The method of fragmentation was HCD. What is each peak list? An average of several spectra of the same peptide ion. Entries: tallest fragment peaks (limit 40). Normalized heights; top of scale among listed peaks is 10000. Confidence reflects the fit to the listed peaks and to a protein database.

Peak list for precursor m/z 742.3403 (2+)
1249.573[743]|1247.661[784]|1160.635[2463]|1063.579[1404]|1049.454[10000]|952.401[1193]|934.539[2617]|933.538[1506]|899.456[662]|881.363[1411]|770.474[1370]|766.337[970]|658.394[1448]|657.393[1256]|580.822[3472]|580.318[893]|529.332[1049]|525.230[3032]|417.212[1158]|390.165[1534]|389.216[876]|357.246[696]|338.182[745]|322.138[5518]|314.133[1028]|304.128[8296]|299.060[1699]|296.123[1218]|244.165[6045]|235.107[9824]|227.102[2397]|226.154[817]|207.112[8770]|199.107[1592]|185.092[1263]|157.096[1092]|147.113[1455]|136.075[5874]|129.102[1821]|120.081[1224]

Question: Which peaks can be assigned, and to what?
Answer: y1 at 147.113, y7 at 766.337, y8 at 881.363, y9 at 952.401, y10 at 1049.454, y10^2 at 525.230, y12 at 1249.573, b2 at 235.107, b3 at 322.138, y1-18 at 129.102, b3-18 at 304.128, b4-18 at 417.212, a2 at 207.112, imm(F) at 120.081

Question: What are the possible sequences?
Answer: SFSLPADMTDQSGK - 0.99

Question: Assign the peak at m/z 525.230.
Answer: The peak at m/z 525.230 comes from y10^2, that is, the last 10 residues (PADMTDQSGK), charge 2+.

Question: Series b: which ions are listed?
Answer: b2 and b3.